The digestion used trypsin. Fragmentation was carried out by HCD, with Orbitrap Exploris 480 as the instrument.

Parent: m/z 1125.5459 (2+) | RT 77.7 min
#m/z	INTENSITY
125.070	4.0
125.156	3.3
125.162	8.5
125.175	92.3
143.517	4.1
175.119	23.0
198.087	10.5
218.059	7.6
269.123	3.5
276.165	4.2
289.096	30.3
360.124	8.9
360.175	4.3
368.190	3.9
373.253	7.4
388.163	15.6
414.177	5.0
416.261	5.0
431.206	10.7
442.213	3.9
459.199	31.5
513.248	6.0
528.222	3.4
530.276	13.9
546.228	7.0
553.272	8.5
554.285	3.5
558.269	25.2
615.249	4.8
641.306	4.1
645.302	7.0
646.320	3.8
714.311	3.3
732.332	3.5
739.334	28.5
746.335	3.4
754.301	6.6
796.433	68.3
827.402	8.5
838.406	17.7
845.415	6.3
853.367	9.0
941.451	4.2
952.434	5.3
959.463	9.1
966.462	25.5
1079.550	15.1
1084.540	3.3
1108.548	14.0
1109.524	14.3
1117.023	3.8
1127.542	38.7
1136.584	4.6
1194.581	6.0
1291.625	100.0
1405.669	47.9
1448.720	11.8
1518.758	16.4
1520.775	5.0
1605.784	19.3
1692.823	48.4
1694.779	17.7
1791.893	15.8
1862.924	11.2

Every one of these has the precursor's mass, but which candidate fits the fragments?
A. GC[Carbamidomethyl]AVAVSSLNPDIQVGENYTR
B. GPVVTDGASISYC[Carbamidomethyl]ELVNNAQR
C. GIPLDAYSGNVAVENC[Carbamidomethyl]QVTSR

Answer: A

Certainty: high
Annotated peaks:
m/z 175.119: y1
m/z 276.165: y2
m/z 553.272: y4
m/z 739.334: y6
m/z 838.406: y7
m/z 966.462: y8
m/z 1079.550: y9
m/z 1194.581: y10
m/z 1291.625: y11
m/z 646.320: y11²⁺
m/z 1405.669: y12
m/z 1518.758: y13
m/z 1605.784: y14
m/z 1692.823: y15
m/z 1791.893: y16
m/z 1862.924: y17
m/z 218.059: b2
m/z 289.096: b3
m/z 388.163: b4
m/z 459.199: b5
m/z 558.269: b6
m/z 645.302: b7
m/z 732.332: b8
m/z 845.415: b9
m/z 959.463: b10
m/z 827.402: b9-H2O
m/z 941.451: b10-H2O
m/z 431.206: a5
m/z 530.276: a6
m/z 1117.023: parent-NH3²⁺